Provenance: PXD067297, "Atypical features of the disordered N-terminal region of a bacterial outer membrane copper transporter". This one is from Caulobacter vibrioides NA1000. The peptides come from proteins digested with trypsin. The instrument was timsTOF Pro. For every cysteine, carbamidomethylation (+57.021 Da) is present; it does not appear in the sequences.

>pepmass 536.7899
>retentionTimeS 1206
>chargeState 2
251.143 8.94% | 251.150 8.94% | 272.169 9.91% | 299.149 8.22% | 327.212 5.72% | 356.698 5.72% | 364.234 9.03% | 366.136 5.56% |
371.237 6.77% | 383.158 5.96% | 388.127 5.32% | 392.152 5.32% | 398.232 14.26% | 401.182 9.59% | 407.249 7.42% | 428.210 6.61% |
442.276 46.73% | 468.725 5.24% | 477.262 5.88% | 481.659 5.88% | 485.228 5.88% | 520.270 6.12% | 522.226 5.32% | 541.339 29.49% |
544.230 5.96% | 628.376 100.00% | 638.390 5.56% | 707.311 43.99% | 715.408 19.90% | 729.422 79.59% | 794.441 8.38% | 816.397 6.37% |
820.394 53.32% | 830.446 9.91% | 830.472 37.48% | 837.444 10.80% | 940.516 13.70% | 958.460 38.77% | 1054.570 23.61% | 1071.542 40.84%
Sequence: GGQTTSVAVRP
Conf.: 0.99
Modifications: none | Monoisotopic mass: 1071.5673 Da | Precursor error: -1.9 ppm | Protein: Pilus assembly protein CpaB (cpaB, A0A0H3CC71) | Location: 287-297
Ions assigned:
y2 272.169
internal AVR 327.212
y7-NH3^2+ 356.698
y3 371.237
y4 442.276
y5 541.339
y6 628.376
y7 729.422
y8 830.472
y9-H2O 940.516